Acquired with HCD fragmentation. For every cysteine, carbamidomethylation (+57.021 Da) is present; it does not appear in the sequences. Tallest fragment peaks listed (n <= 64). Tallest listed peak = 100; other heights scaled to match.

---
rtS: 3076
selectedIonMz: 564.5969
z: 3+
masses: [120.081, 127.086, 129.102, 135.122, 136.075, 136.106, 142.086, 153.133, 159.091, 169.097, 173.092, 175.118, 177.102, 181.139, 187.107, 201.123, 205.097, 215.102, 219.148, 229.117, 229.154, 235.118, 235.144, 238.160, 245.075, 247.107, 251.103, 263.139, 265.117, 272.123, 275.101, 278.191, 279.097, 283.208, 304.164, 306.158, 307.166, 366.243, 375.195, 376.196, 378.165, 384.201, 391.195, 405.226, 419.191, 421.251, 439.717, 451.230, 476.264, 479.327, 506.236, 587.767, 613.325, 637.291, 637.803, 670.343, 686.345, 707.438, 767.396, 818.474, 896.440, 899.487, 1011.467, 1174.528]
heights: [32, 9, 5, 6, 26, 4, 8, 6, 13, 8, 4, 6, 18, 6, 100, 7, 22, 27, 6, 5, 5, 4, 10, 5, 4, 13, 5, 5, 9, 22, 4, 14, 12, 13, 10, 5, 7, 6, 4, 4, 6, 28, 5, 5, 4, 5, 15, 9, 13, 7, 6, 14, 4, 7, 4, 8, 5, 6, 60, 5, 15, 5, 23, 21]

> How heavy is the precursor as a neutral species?
In daltons, 1690.769, from (m/z − 1.00728) × 3.

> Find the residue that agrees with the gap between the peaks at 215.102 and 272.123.
Gap: 57.021 | Match: glycine (G) | Residue mass: 57.021

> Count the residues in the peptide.
The peptide is 15 residues long.

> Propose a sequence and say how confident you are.
DVGFVYDEPGHAVMR - 99%

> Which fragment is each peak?
  120.081 imm. F
  136.075 imm. Y
  175.118 y1
  177.102 GF-CO internal
  187.107 a2
  205.097 GF internal
  215.102 b2
  235.144 VY-CO internal
  245.075 DE internal
  251.103 YD-CO internal
  263.139 VY internal
  272.123 b3
  279.097 YD internal
  304.164 VGF internal
  306.158 y2
  307.166 y5++
  378.165 VYD internal
  384.201 y7++
  391.195 a4
  405.226 y3
  419.191 b4
  439.717 y8-H2O++
  476.264 y4
  506.236 y9++
  587.767 y10++
  613.325 y5
  670.343 y6
  767.396 y7
  896.440 y8
  1011.467 y9
  1174.528 y10

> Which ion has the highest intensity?
Assignment for m/z 187.107: a2, i.e. the first 2 residues (DV), charge 1+, minus CO.